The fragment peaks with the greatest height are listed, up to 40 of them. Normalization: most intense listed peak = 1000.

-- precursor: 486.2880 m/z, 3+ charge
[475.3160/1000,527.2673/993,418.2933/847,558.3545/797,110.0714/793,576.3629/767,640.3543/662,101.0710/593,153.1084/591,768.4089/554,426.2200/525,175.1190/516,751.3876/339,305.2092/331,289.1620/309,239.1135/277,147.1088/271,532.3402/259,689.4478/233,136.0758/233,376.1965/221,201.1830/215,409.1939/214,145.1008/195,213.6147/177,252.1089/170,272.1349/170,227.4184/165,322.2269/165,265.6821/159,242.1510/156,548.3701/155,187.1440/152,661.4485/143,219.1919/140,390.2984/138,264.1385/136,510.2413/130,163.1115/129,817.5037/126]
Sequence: [iTRAQ8plex]-LGTLQLTHNR
Confidence in the match: very strong
Modifications: an iTRAQ 8-plex tag on the N-terminus
Theoretical neutral mass: 1455.8465 Da
Precursor error: -2.9 ppm
Matched intensity: 81%
Cleavages seen: 9 of 9
Fragment assignments: 101.0710 Imm-Q, 110.0714 Imm-H, 175.1190 y1, 213.6147 y3²⁺, 239.1135 internal TH, 242.1510 internal LQ, 252.1089 internal HN, 264.1385 y4²⁺, 272.1349 y2-NH3, 289.1620 y2, 305.2092 whole tag, 376.1965 y6-NH3²⁺, 390.2984 a1, 409.1939 y3-NH3, 418.2933 b1, 426.2200 y3, 475.3160 b2, 510.2413 y4-NH3, 527.2673 y4, 548.3701 a3, 558.3545 b3-H2O, 576.3629 b3, 640.3543 y5, 661.4485 a4, 689.4478 b4, 751.3876 y6-NH3, 768.4089 y6, 817.5037 b5

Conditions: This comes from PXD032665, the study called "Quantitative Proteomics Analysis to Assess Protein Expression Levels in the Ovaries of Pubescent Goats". Sample origin: Capra hircus. Experimental condition: strain: Anhui white goat; material: ovary; itraq mix: prepubertal and pubertal ovaries. The digest was prepared with trypsin. Instrument = Q Exactive HF.